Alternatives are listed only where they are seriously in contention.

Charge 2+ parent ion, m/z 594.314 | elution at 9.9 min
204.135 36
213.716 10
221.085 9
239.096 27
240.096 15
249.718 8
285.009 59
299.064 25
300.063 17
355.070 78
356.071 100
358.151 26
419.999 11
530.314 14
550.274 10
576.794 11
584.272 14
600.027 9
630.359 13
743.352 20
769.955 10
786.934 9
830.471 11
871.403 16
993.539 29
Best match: GHYK(+72.02)GQQIGK
Match confidence: 0.75
Observed mass: 1186.613 Da
Marked peaks: 204.135 = y2 +GK, 630.359 = y6, 830.471 = y7 +K(+72.02), 993.539 = y8 +Y, 358.151 = b3 +GHY, 743.352 = b6 +K(+72.02)GQ, 871.403 = b7 +Q

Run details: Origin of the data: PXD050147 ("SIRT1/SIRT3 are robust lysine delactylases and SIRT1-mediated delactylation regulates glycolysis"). Source species: Homo sapiens. Conditions of this sample: strain: HepG2; material: cells; health: hepatoblastoma; genotype: SIRT1 knockout; extract: lysine lactylation peptide enrichment (pan anti-Kla). The proteins had been digested by trypsin. The mass spectrometer used was Q Exactive HF, with HCD as the fragmentation method.